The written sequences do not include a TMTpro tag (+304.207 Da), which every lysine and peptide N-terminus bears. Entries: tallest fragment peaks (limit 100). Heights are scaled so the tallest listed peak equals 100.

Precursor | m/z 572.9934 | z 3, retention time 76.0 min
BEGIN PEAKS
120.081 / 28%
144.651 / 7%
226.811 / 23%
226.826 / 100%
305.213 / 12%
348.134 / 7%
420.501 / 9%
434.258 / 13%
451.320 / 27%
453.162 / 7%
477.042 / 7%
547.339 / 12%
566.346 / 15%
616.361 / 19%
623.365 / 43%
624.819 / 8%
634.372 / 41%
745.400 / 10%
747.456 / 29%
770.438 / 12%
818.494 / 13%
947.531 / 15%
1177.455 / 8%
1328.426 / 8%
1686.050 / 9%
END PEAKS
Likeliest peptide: EISLAEFGDK [very strong]
PTMs: only the fixed ones
Elemental formula: C65[13C]14H127N13[15N]4O24
Cleavages seen: 9 of 9
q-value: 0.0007
Protein: histidine kinase (Bd0216, Q6MR81)
Protein positions: 156-165
Observed mass: 1715.958 Da
Fragment ions: 451.320 [y1], 566.346 [y2], 623.365 [y3], 770.438 [y4], 434.258 [b1], 547.339 [b2], 634.372 [b3], 747.456 [b4], 818.494 [b5], 947.531 [b6], 616.361 [b3-H2O], 120.081 [imm(F)], 305.213 [whole tag]

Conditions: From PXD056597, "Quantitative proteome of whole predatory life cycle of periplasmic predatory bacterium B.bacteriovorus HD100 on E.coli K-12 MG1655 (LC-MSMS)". Organism: Bdellovibrio bacteriovorus HD100. The sample: strain: HD100 and K-12 MG1655; material: cell pellet; genotype: wild type; medium: Ca/HEPES buffer. Digested with trypsin. The experiment used Orbitrap Fusion Lumos as its mass spectrometer.